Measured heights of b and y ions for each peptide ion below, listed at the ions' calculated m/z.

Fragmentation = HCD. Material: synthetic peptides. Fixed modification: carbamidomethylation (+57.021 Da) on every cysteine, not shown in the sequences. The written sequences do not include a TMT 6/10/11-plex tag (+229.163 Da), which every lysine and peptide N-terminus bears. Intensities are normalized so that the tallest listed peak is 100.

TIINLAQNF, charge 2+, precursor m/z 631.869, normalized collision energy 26
<pre>
855.550 = 100 <b(6)>
784.513 = 67 <b(5)>
983.609 = 67 <b(7)>
671.429 = 65 <b(4)>
280.129 = 26 <y(2)>
166.086 = 12 <y(1)>
557.386 = 11 <b(3)>
408.188 = 10 <y(3)>
444.302 = 10 <b(2)>
</pre>

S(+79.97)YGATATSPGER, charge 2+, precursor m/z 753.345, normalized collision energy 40
<pre>
175.119 = 100 <y(1)>
458.236 = 66 <y(4)>
946.459 = 35 <y(10)>
1109.522 = 34 <y(11)>
545.268 = 26 <y(5)>
397.169 = 24 <b(1)>
818.400 = 24 <y(8)>
717.353 = 21 <y(7)>
646.315 = 14 <y(6)>
617.253 = 9 <b(3)>
688.290 = 9 <b(4)>
889.437 = 8 <y(9)>
304.162 = 5 <y(2)>
1202.529 = 5 <b(10)>
</pre>

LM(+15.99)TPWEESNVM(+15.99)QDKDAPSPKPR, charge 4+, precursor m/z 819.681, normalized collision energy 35
<pre>
491.306 = 100 <y(7)++>
591.337 = 33 <b(3)>
981.604 = 32 <y(7)>
874.469 = 20 <b(5)>
343.254 = 19 <b(1)>
727.448 = 19 <y(9)++>
910.567 = 16 <y(6)>
485.301 = 14 <y(9)+++>
490.290 = 13 <b(2)>
455.787 = 11 <y(6)++>
1003.512 = 10 <b(6)>
175.119 = 9 <y(1)>
272.172 = 8 <y(2)>
726.482 = 8 <y(4)>
848.991 = 8 <y(11)++>
363.745 = 6 <y(4)++>
784.962 = 6 <y(10)++>
922.509 = 5 <y(12)++>
1132.555 = 5 <b(7)>
813.514 = 4 <y(5)>
1333.630 = 4 <b(9)>
648.364 = 3 <y(13)+++>
1072.580 = 3 <y(15)++>
548.819 = 2 <y(8)++>
566.330 = 2 <y(11)+++>
758.404 = 2 <y(16)+++>
895.795 = 2 <y(19)+++>
972.043 = 2 <y(13)++>
1034.535 = 2 <b(21)+++>
1148.056 = 2 <b(15)++>
1201.623 = 2 <y(17)++>
1219.587 = 2 <b(8)>
407.261 = 1 <y(5)++>
688.390 = 1 <b(4)>
715.389 = 1 <y(15)+++>
863.444 = 1 <y(18)+++>
978.489 = 1 <y(21)+++>
1137.102 = 1 <y(16)++>
</pre>